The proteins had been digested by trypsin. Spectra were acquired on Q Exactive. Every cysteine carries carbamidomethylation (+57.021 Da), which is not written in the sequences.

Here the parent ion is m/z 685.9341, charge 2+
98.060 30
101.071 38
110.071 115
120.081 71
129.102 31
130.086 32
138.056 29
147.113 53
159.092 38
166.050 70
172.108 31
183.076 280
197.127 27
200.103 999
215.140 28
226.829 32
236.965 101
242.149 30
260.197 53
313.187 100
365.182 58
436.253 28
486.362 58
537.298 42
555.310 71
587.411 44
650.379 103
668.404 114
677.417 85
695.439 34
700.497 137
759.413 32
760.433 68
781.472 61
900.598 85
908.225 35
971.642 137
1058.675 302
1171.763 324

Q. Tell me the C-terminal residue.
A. The residue is lysine (K).

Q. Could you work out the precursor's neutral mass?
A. Multiplying (m/z − 1.00728) by 2 gives a neutral mass of 1369.854 Da.

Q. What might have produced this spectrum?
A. AQLSATVLTLLIK (confident, 99%)

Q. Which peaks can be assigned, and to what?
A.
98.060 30 ?
101.071 38 imm Q
110.071 115 ?
120.081 71 ?
129.102 31 y1-H2O
130.086 32 y1-NH3
138.056 29 ?
147.113 53 y1
159.092 38 ?
166.050 70 ?
172.108 31 a2
183.076 280 b2-NH3
197.127 27 internal-LT-H2O
200.103 999 b2
215.140 28 internal-LT
226.829 32 ?
236.965 101 ?
242.149 30 internal-QL
260.197 53 y2
313.187 100 b3
365.182 58 ?
436.253 28 ?
486.362 58 y4
537.298 42 ?
555.310 71 ?
587.411 44 y5
650.379 103 ?
668.404 114 ?
677.417 85 precursor-NH3++
695.439 34 ?
700.497 137 y6
759.413 32 ?
760.433 68 ?
781.472 61 ?
900.598 85 y8
908.225 35 ?
971.642 137 y9
1058.675 302 y10
1171.763 324 y11